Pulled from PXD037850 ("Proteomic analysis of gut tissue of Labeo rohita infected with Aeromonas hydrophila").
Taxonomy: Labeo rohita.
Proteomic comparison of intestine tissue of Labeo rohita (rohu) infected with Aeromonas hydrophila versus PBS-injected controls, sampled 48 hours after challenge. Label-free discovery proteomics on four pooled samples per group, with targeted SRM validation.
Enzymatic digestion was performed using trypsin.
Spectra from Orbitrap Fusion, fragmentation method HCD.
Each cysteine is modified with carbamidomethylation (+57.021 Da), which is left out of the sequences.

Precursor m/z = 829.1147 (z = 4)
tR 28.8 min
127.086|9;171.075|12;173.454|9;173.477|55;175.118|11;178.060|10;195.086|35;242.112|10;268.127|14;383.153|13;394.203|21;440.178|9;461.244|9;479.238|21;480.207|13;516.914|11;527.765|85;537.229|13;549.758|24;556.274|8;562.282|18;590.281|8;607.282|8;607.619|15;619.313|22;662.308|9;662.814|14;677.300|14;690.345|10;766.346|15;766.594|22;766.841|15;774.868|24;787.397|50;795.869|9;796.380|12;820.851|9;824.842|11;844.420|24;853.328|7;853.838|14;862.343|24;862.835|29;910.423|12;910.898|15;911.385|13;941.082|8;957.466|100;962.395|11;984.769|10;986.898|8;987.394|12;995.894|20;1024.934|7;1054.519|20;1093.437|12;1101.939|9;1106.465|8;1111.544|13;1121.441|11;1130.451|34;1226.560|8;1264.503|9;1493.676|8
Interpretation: unknown
Observed mass: 3312.430 Da